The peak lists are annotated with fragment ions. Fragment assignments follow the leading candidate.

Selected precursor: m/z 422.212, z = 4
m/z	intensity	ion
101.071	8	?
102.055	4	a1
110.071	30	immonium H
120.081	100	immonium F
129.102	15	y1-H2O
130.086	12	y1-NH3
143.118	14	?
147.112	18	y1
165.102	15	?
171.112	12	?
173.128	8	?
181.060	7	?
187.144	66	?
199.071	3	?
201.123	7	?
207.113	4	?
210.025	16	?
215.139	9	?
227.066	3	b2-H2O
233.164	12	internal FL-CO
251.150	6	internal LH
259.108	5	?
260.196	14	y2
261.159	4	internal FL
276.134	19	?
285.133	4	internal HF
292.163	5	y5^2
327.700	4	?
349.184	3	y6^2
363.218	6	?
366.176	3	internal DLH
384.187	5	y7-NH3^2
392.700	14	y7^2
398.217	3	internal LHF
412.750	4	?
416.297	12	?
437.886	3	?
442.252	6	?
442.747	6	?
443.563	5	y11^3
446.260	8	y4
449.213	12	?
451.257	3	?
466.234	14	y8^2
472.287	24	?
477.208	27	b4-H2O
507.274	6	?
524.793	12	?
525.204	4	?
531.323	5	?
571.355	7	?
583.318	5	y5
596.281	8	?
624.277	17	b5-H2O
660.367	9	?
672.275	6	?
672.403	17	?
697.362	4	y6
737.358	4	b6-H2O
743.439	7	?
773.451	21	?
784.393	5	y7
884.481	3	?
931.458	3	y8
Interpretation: EDLHFLFSNHGEIK
Probability: 0.99
Modifications: none
Formula: C77H112N20O23
Monoisotopic mass: 1684.8209 Da
Backbone bonds with an ion: 8 of 13
Organism: Mus musculus
Observed mass: 1684.819 Da

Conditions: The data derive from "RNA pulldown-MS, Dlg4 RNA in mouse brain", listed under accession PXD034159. The analysed material came from Mus musculus. Sample conditions: material: brain lysate; extract: RNA pulldown eluate (biotin elution). The peptides come from proteins digested with trypsin. The mass spectrometer was Q Exactive HF.